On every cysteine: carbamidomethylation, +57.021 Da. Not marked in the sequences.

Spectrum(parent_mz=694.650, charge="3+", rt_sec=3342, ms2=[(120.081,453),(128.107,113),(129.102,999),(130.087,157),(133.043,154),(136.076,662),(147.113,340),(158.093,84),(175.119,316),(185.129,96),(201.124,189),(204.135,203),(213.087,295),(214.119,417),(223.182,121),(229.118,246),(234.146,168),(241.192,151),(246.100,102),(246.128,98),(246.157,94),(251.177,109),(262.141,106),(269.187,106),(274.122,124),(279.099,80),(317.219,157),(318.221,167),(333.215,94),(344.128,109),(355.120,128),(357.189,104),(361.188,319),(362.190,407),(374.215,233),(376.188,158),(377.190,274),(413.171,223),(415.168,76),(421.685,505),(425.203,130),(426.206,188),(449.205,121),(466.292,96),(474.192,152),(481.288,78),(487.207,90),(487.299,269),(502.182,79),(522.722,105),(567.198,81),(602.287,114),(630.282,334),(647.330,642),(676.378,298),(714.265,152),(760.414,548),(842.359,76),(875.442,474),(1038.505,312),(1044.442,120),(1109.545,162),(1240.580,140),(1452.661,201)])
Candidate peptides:
1. KFGCHPDMAYDLCIQAR (confident, 99%)
Modifications: only the fixed ones; Molecular formula: C89H136N26O26S3; Explained intensity: 56%; Backbone bonds with an ion: 11 of 16; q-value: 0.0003; Species: Treponema denticola; Measured neutral mass: 2080.928 Da
Ion assignments:
  175.119 y1
  246.157 y2
  374.215 y3
  487.299 y4
  647.330 y5
  760.414 y6
  875.442 y7
  1038.505 y8
  1109.545 y9
  1240.580 y10
  1452.661 y12
  630.282 b5
  842.359 b7
  421.685 b7²⁺
  487.207 b8²⁺
  1044.442 b9
  522.722 b9²⁺
  158.093 y1-NH3
  357.189 y3-NH3
  413.171 b7-NH3²⁺
  602.287 a5
  201.124 internal-DL-CO
  213.087 internal-PD
  229.118 internal-DL
  246.128 internal-LC-CO
  274.122 internal-LC
  279.099 internal-YD
  344.128 internal-PDM
  355.120 internal-GCH
  415.168 internal-PDMA
  120.081 Imm-F
  133.043 Imm-C(cam)
  136.076 Imm-Y

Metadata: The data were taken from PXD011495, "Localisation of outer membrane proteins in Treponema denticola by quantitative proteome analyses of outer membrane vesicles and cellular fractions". The sample was obtained from Treponema denticola ATCC 35405. Experimental condition: strain: ATCC 35405. The protease used was trypsin. Mass spectrometer: Q Exactive. Fragmentation method: HCD.